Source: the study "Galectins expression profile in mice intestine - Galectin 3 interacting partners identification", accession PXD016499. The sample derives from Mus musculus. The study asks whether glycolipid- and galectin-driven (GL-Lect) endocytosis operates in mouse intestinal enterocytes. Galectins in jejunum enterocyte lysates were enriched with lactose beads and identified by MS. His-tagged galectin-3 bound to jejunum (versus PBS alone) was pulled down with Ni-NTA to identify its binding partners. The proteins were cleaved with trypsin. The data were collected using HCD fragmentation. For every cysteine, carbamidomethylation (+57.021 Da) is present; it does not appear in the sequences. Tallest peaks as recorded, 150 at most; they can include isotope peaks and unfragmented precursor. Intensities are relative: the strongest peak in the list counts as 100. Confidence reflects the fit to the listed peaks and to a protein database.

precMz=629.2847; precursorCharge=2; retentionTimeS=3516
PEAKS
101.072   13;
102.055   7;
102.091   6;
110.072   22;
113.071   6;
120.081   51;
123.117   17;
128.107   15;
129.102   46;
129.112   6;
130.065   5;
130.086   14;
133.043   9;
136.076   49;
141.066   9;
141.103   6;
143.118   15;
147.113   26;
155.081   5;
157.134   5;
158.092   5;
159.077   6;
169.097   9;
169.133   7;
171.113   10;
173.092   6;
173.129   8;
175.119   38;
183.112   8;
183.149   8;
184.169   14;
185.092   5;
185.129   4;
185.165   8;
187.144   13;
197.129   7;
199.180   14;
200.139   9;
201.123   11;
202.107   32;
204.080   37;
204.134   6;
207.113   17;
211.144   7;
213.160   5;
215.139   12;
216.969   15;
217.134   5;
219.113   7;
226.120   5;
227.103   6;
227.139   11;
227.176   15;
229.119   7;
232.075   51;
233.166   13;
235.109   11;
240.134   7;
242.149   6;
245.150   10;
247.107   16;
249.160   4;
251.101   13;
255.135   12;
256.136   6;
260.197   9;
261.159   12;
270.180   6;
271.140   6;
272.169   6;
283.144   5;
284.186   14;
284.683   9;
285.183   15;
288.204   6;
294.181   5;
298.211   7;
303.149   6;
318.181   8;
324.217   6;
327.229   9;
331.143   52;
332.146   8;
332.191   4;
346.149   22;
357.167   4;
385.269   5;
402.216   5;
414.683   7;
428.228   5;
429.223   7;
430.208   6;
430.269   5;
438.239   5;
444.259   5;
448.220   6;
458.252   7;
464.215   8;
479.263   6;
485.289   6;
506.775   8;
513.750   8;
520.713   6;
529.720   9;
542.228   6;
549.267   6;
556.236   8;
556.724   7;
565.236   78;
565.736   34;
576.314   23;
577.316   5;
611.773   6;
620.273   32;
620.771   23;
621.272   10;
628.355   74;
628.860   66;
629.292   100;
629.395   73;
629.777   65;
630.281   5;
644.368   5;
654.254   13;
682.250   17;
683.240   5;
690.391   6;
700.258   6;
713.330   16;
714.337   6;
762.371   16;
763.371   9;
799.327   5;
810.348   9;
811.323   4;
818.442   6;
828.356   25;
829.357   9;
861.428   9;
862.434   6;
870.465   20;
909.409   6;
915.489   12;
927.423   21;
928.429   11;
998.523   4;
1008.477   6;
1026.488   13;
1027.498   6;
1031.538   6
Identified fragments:
120.081	imm(F)
129.102	y1-H2O+
130.086	y1-NH3+
133.043	a1+
147.113	y1+
200.139	y2-H2O+
201.123	y2-NH3+
204.080	a2+
232.075	b2+
270.180	internal AVV
303.149	a3+
331.143	b3+
332.146	b3+ isotope
332.191	y4+
402.216	a4+
414.683	y8++
430.208	b4+
464.215	y9++
479.263	y5+
513.750	y10++
549.267	y11++
576.314	y6+
577.316	y6+ isotope
620.273	prec-H2O++
620.771	prec-H2O++ isotope
621.272	prec-H2O++ 2nd isotope
654.254	a6+
682.250	b6+
810.348	y8-H2O+
811.323	y8-NH3+
828.356	y8+
829.357	y8+ isotope
909.409	y9-H2O+
927.423	y9+
928.429	y9+ isotope
1008.477	y10-H2O+
1026.488	y10+
1027.498	y10+ isotope
Proposed peptides:
  CAVVDVPFGGAK, carrying a calcium ion in place of two protons (+37.947 Da) at an undetermined site (90%)
Protein: Glutamate dehydrogenase 1, mitochondrial (Glud1, P26443)
Location: 172-183